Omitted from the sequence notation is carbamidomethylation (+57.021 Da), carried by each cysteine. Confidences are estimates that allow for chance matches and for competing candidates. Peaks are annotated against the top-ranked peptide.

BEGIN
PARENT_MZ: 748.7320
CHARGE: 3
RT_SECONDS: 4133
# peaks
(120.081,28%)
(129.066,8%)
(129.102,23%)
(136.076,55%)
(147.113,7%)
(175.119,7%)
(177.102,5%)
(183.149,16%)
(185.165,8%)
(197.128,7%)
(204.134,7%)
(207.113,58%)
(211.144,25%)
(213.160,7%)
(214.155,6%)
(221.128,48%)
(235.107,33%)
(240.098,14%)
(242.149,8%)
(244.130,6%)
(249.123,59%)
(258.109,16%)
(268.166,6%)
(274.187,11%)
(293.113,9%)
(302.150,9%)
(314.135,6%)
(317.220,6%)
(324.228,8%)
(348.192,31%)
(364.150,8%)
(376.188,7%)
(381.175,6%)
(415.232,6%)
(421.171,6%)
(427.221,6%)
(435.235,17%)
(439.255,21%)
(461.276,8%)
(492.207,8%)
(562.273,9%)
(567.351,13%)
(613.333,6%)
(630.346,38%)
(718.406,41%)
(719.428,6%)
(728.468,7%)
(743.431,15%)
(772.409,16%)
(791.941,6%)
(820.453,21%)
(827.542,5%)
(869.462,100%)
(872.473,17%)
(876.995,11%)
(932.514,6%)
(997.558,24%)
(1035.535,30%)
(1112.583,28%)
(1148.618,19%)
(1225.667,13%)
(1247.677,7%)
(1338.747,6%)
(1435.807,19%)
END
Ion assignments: y1 +R at 175.12 | y5 at 562.27 | y7 +PI at 772.41 | y8 +P at 869.46 | y8²⁺ at 435.24 | y9 +K at 997.56 | y10 +D at 1112.58 | y11 +I at 1225.67 | y11²⁺ at 613.33 | y12 +L at 1338.75 | y13 +P at 1435.81 | y13²⁺ at 718.41 | y14²⁺ +F at 791.94 | y15²⁺ +G at 820.45 | y16²⁺ +I at 877.00 | b2 +AY at 235.11 | b3 +E at 364.15 | b4 +Q at 492.21 | b19²⁺ at 1035.54 | y17-NH3²⁺ at 932.51 | a2 at 207.11 | int. PL-CO at 183.15 | int. PL at 211.14 | int. QI-CO at 214.16 | int. EQ-H2O at 240.10 | int. QI at 242.15 | int. DK at 244.13 | int. EQ at 258.11 | int. PIG at 268.17 | int. YE at 293.11 | int. GFP at 302.15 | int. PLI at 324.23 | int. IGFP at 415.23 | int. YEQ at 421.17 | int. PLID at 439.26 | int. PLIDK at 567.35 | imm F at 120.08 | imm Y at 136.08
Assignment: AYEQIGFPLIDKPPIGSWGR
Estimated probability: 0.99
Modifications: none
Chemical formula: C106H158N26O28
Mass error: +0.1 ppm
Intensity explained: 66%
Backbone bonds with an ion: 14 of 19
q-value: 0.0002

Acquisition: Sample details: organism: Metallosphaera javensis and Candidatus Micrarchaeota ARM-1; material: whole cells; treatment: co-culture with symbiont ARM-1. The digest was prepared with trypsin. Recorded with HCD fragmentation (instrument: Orbitrap Exploris 480).